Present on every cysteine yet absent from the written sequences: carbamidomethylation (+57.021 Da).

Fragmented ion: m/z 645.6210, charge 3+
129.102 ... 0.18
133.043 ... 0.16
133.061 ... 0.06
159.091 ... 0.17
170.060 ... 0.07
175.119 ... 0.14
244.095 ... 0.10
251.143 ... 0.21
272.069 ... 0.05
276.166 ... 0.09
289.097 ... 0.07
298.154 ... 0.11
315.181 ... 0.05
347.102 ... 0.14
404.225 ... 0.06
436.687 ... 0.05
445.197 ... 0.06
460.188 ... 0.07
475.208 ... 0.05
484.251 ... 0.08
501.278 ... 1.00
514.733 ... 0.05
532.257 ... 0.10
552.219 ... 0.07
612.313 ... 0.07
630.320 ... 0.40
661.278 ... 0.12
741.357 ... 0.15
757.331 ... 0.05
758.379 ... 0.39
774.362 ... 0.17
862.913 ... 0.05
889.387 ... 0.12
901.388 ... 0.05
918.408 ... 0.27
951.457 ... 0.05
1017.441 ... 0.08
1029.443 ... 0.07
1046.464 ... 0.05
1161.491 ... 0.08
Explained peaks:
y1: 175.119
y2: 276.166
y3: 404.225
y4: 501.278
y4²⁺: 251.143
y5: 630.320
y6: 758.379
y7: 918.408
y8: 1046.464
y9: 1161.491
b2: 315.181
b3: 475.208
b5: 661.278
b6: 774.362
b7: 889.387
b7²⁺: 445.197
b8: 1017.441
y4-NH3: 484.251
y5-H2O: 612.313
y6-NH3: 741.357
y7-NH3: 901.388
y8-NH3: 1029.443
y8-H2O²⁺: 514.733
b2-NH3: 298.154
b6-NH3: 757.331
b7-NH3²⁺: 436.687
int. DQ: 244.095
int. QC: 289.097
int. CDA: 347.102
int. CDAI: 460.188
imm C(cam): 133.043
imm W: 159.091
Hits:
#1 WKCDAIDQCQEPQTR - 99%
PTMs: only the fixed ones | Mass error: +0.0 ppm | Explained intensity: 88% | Bond coverage: 12 of 14 | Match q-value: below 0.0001 | Species: Dicentrarchus labrax | Measured neutral mass: 1933.841 Da

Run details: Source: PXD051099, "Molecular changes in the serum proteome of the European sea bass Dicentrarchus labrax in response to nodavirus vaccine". In terms of species, the sample is from Dicentrarchus labrax. The study characterises the serum proteome of European sea bass by shotgun proteomics and compares serum from fish vaccinated against red-spotted grouper nervous necrosis nodavirus (RGNNV) with serum from unvaccinated fish. Experimental condition: material: blood serum. The digesting enzyme was trypsin. The mass spectrometer used for acquisition was Orbitrap Exploris 480.